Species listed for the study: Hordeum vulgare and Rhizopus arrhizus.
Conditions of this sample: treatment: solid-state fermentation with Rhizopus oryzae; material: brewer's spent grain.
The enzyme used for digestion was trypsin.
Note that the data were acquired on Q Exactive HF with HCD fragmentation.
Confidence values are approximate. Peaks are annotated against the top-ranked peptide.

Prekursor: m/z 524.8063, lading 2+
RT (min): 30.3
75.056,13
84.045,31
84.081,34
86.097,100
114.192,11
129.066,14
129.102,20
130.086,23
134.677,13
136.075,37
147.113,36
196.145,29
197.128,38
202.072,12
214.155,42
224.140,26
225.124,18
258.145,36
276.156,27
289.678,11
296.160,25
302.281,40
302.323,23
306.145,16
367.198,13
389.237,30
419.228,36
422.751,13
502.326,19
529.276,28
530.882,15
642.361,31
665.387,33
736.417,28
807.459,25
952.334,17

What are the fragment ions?
84.045 (E-H2O immonium); 84.081 (K-NH3 immonium); 86.097 (L/I immonium); 129.102 (y1-H2O); 130.086 (y1-NH3); 136.075 (Y immonium); 147.113 (y1); 214.155 (a2); 224.140 (b2-H2O); 225.124 (b2-NH3); 258.145 (y2-H2O); 276.156 (y2); 296.160 (b3-NH3); 306.145 (int(AAY)); 367.198 (b4-NH3); 389.237 (y3); 419.228 (int(LAAY)); 502.326 (y4); 529.276 (b5-H2O); 642.361 (b6-H2O); 665.387 (y5); 736.417 (y6); 807.459 (y7)

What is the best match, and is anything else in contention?
QLAAYLIEK 0.99

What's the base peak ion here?
It is L/I immonium at m/z 86.097: the immonium ion of leucine or isoleucine.